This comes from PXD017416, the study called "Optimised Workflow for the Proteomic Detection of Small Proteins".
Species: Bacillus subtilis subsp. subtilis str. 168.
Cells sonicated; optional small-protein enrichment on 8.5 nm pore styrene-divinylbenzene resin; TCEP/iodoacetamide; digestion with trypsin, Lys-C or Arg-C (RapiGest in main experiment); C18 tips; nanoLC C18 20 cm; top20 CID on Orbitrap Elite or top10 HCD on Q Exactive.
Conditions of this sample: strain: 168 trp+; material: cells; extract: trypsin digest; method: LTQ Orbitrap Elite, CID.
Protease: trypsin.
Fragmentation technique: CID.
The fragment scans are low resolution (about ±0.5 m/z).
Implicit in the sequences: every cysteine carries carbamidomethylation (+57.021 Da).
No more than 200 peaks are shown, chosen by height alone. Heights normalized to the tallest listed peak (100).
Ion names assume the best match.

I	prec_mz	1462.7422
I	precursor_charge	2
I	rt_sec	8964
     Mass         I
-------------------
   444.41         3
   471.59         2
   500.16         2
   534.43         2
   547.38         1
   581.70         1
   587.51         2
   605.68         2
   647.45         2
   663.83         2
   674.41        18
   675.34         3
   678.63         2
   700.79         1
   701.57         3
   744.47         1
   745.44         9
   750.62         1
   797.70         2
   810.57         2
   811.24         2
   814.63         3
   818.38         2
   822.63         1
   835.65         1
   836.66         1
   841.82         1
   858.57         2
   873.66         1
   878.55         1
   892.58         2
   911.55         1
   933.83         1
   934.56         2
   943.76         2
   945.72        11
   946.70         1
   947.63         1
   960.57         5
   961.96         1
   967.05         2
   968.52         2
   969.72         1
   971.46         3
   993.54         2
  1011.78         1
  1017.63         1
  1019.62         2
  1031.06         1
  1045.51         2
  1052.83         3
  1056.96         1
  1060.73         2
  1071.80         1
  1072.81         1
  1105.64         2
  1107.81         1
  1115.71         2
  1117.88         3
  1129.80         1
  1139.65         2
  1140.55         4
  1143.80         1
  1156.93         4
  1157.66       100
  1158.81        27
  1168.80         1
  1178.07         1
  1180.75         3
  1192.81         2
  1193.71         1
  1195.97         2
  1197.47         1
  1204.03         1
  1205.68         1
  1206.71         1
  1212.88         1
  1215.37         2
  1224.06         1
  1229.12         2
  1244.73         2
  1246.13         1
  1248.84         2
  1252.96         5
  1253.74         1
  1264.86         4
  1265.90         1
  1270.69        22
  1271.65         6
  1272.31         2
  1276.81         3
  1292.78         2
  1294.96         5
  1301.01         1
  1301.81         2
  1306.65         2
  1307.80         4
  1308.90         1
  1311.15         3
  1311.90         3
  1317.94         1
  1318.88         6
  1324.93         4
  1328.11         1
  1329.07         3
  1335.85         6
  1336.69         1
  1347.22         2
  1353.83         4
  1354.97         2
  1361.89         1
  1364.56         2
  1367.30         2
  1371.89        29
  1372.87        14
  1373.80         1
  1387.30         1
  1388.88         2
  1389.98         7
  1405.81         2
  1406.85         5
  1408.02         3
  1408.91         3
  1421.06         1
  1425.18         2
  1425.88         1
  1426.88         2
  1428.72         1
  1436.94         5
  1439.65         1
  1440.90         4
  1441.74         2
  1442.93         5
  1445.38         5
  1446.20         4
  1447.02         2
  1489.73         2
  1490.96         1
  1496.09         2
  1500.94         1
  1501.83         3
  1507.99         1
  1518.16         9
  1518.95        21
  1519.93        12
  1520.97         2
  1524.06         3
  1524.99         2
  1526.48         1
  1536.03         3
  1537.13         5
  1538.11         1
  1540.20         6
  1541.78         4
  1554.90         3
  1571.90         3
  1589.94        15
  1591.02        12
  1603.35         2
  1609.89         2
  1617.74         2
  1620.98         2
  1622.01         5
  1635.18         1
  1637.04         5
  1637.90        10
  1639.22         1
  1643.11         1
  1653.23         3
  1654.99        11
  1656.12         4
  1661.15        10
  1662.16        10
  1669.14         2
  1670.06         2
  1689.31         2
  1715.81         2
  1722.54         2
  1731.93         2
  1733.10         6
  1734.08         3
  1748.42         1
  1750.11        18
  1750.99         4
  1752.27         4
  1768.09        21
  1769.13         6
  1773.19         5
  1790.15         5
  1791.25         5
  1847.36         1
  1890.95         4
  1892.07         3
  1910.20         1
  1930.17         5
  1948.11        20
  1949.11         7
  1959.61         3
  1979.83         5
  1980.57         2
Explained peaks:
m/z 1157.66: y10
m/z 1371.89: y12
m/z 1158.81: y10 iso1
m/z 1270.69: y11
m/z 1768.09: b16
m/z 1518.95: y13
m/z 1948.11: y18
m/z 674.41: y5
m/z 1750.11: b16-H2O
m/z 1589.94: y14
m/z 1372.87: y12 iso1
m/z 1519.93: y13 iso1
m/z 1591.02: y14 iso1
m/z 1654.99: b15
m/z 945.72: y8
m/z 1637.90: b15-NH3
m/z 1662.16: y15 iso1
m/z 1661.15: y15
m/z 745.44: y6
m/z 1949.11: y18 iso1
m/z 1769.13: b16 iso1
m/z 1318.88: b12-NH3
m/z 1335.85: b12
m/z 1271.65: y11 iso1
m/z 1637.04: b15-H2O
m/z 1930.17: y18-H2O
m/z 960.57: b8-NH3
m/z 1406.85: b13
m/z 1790.15: y16
m/z 1791.25: y16 iso1
m/z 1890.95: y17
m/z 1264.86: b11
m/z 1307.80: a12
m/z 1656.12: b15 iso1
m/z 1353.83: y12-H2O
m/z 814.63: b7
m/z 675.34: y5 iso1
m/z 1536.03: b14-H2O
m/z 1892.07: y17 iso1
m/z 444.41: y3-H2O
m/z 1117.88: b10-H2O
m/z 1571.90: y14-H2O
m/z 1408.02: b13 iso1
m/z 1501.83: y13-NH3
m/z 1139.65: y10-H2O
m/z 1060.73: y9
m/z 1354.97: y12-H2O iso1
m/z 946.70: y8 iso1
m/z 1265.90: b11 iso1
m/z 1336.69: b12 iso1
Top candidate: LLVINNFYGTEAAFTLPDSLAPDEWK
Certainty: almost certain
Modified residues: none | Molecular formula: C137H202N30O41 | Theoretical neutral mass: 2923.4644 Da | Precursor mass error: +1.9 ppm | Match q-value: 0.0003 | Protein's organism: Bacillus subtilis | Measured neutral mass: 2923.470 Da